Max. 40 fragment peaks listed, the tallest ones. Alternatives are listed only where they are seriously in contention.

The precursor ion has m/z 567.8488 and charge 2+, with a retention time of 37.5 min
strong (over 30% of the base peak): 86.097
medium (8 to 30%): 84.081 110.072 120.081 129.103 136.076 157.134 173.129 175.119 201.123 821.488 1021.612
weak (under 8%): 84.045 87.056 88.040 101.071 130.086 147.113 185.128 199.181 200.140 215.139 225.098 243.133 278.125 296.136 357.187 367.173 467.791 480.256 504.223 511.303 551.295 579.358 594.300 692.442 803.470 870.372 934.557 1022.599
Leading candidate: ISLELYLKR (firm)
Calculated monoisotopic mass: 1133.6808 Da | Precursor error: +1.9 ppm | Bond coverage: 6 of 8 | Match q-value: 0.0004 | Order not shown by the fragments: Y6-K8
Fragment ions:
  175.119 y1
  579.358 y4
  692.442 y5
  821.488 y6
  934.557 y7
  467.791 y7^2+
  1021.612 y8
  511.303 y8^2+
  201.123 b2
  803.470 y6-H2O
  173.129 a2
  215.139 internal-LE-CO
  243.133 internal-LE
  84.045 imm(E-H2O)
  84.081 imm(K-NH3)
  86.097 imm(L/I)
  136.076 imm(Y)

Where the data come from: Species in the dataset: Anaerostipes caccae and Pseudoramibacter alactolyticus. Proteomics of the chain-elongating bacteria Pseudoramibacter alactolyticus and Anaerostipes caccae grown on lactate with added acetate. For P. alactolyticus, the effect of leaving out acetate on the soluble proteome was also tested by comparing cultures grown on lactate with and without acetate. Conditions of this sample: material: cells; time: mid-exponential phase. Digest: trypsin. Instrument used: Q Exactive. Fragmentation used: HCD.